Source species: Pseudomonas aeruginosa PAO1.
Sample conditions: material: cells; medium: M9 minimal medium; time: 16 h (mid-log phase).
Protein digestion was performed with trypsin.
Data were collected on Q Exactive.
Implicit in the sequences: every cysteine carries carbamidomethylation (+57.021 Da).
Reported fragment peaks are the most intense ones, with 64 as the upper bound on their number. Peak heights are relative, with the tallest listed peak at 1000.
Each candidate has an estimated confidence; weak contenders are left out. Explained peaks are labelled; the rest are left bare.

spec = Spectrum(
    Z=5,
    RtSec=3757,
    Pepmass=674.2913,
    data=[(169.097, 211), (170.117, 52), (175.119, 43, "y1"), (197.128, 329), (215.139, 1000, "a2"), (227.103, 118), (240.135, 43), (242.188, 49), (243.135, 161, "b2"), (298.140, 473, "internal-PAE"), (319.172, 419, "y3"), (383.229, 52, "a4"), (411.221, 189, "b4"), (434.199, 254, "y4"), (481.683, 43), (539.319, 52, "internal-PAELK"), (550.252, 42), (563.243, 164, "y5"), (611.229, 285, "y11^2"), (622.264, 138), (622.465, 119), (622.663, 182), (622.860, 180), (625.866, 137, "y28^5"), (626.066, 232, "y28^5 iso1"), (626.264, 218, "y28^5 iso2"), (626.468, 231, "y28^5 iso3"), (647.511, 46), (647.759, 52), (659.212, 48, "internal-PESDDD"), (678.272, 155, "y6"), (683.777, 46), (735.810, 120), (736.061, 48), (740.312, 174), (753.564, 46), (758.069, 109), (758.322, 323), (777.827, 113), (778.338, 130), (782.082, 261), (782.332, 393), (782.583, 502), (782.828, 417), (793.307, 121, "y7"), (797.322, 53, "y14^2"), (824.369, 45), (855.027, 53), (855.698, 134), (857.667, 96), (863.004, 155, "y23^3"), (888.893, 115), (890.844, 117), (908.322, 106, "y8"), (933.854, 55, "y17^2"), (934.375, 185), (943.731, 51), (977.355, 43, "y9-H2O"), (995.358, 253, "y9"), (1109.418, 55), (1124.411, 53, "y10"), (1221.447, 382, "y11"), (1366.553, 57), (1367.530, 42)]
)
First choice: EIPAELKPENQDHSADDEKPESDDDEDSGR (99%)
Modifications: none
Precursor mass error: -1.3 ppm
Share of listed intensity explained: 50%
Bonds covered: 15 of 29
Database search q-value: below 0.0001
Taxon: Pseudomonas aeruginosa
Measured neutral mass: 3366.420 Da